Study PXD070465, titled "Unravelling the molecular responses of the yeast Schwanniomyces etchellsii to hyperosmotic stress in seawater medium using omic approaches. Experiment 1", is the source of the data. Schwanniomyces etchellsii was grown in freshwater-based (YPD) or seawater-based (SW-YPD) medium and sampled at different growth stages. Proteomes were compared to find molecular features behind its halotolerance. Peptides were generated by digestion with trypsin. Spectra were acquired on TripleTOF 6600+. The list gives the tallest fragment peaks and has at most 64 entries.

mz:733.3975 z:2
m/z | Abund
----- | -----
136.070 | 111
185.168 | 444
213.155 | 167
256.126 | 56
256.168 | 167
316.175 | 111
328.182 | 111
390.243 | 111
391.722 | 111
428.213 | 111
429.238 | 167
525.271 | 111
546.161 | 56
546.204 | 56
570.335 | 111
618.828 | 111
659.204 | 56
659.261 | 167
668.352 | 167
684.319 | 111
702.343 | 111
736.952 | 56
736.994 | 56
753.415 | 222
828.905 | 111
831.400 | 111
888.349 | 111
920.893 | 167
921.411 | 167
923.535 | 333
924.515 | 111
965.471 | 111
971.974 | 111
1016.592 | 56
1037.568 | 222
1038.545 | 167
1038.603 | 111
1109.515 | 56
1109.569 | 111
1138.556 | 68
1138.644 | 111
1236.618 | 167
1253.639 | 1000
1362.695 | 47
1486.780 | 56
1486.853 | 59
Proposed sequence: IVDTNGLTYVTAAK
P(correct): 90%
Modifications: none
Molecular formula: C65H108N16O22
Mass error: -1.3 ppm
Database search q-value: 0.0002
Measured neutral mass: 1464.780 Da
Fragment assignments: 1253.639 y12, 185.168 a2, 923.535 y9, 753.415 y7, 1037.568 y10, 668.352 y13-17(2+), 429.238 b4, 1236.618 y12-17, 328.182 b3, 525.271 b5-18